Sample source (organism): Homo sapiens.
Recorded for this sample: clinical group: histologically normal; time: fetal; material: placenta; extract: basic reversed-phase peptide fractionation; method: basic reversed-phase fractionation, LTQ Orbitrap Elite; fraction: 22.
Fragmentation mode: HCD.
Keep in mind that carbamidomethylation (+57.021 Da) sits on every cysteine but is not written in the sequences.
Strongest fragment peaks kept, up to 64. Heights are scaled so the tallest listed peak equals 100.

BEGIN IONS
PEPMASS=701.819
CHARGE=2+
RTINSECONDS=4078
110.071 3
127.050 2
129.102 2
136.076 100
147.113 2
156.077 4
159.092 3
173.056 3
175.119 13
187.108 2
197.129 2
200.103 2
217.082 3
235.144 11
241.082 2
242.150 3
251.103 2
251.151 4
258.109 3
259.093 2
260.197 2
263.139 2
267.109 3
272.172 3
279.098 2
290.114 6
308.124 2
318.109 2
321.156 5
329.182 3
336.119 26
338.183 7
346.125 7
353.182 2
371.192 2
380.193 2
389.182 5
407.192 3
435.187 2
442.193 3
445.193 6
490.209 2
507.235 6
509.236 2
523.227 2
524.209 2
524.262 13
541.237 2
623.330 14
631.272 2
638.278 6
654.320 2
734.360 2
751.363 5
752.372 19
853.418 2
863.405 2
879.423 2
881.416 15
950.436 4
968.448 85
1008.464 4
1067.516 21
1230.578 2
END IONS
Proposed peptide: GDYVSEEVWYR - confident, 99%
Elemental formula: C64H87N15O21; Matched intensity: 81%; Measured neutral mass: 1401.623 Da; Residues whose order the peaks leave open: G1-D2
Labelled peaks:
immonium Y: 136.076
immonium W: 159.092
b2: 173.056
y1: 175.119
internal VS: 187.108
internal SE: 217.082
internal YV-CO: 235.144
internal EE-H2O: 241.082
internal DY-CO: 251.103
internal EE: 259.093
internal YV: 263.139
internal DY: 279.098
a3: 308.124
b3-H2O: 318.109
y2-NH3: 321.156
b3: 336.119
y2: 338.183
internal SEE: 346.125
a4: 407.192
b4: 435.187
internal VSEE: 445.193
y3-NH3: 507.235
y3: 524.262
y4: 623.330
y5-H2O: 734.360
y5: 752.372
y6-H2O: 863.405
y6: 881.416
y7-H2O: 950.436
y7: 968.448
y8: 1067.516
y9: 1230.578